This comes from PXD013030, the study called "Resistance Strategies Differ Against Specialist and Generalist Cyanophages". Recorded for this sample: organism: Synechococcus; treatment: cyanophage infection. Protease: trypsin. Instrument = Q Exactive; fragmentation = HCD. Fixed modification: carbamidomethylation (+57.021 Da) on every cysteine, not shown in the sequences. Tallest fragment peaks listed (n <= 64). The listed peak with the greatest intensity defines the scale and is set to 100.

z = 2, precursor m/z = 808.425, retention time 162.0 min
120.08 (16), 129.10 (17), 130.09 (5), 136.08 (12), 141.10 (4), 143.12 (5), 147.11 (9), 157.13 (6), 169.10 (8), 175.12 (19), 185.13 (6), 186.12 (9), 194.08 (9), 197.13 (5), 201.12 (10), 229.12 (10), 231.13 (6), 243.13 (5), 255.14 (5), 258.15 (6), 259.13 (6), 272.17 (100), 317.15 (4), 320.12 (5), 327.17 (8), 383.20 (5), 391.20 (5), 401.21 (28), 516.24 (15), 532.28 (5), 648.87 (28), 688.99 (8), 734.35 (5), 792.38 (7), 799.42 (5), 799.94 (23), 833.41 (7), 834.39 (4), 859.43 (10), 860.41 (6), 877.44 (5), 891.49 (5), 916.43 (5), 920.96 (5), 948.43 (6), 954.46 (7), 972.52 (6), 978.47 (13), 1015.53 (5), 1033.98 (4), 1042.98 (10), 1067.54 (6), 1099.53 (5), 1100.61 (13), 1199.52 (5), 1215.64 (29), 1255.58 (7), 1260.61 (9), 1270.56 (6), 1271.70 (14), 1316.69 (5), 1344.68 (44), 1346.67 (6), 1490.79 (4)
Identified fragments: imm. F 120.08 | internal IA-CO 157.13 | y1 175.12 | internal IA 185.13 | y2-NH3 255.14 | y2 272.17 | b3 320.12 | y3-H2O 383.20 | y3 401.21 | y4 516.24 | b5 532.28 | y11^2+ 648.87 | p-H2O^2+ 799.42 | y8-NH3 954.46 | y9-NH3 1067.54 | b10 1100.61 | b11 1215.64 | a12 1316.69 | b12 1344.68
Suggested sequence: FGDVLIAIRDDEPR
Confidence: 0.90
Not ruled out: none
Modifications: none | Formula: C71H114N20O23 | Share of listed intensity explained: 51% | Backbone bonds with an ion: 6 of 13 | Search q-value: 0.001 | Precursor neutral mass: 1614.835 Da